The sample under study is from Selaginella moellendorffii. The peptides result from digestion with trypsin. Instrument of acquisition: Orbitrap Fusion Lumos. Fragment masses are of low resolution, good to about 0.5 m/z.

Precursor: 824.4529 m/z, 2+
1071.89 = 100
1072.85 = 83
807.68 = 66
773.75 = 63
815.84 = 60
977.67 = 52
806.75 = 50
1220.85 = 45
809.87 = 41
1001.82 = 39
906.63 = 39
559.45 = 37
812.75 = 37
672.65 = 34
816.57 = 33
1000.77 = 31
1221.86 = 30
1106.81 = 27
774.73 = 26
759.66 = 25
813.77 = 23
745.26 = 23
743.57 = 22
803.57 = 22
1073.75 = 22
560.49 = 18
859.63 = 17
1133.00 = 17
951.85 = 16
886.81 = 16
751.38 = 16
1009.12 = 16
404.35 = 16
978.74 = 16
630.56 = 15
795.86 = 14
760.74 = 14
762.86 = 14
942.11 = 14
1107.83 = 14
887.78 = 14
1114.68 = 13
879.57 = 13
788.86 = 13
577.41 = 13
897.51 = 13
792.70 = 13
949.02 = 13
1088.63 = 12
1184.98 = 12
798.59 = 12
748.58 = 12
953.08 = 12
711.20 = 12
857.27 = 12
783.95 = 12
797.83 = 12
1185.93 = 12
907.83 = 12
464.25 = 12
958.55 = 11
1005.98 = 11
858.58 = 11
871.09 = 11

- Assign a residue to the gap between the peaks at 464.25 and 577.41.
  The gap equals 113.16 and corresponds to leucine or isoleucine (L/I), which has a residue mass of 113.08.

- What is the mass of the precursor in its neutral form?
  Subtract 1.00728 from the m/z and multiply the result by 2: 1646.891 Da.

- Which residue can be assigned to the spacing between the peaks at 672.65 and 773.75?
  The interval measures 101.10 and matches threonine (T), residue mass 101.05.

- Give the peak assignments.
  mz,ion
559.45,y5
672.65,y6
773.75,y7
886.81,y8
1000.77,y9
1071.89,y10
1184.98,y11
751.38,y14++
464.25,b4
577.41,b5
630.56,b6-H2O
858.58,b8-NH3
958.55,b9-H2O
815.84,prec-H2O++
774.73,y7 13C
1072.85,y10 13C
1185.93,y11 13C

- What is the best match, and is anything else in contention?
  FSNDIANLTLGELLK
Confidence: 99%

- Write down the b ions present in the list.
  b4 and b5.

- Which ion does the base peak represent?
  Assignment for m/z 1071.89: y10, i.e. the last 10 residues (ANLTLGELLK), charge 1+.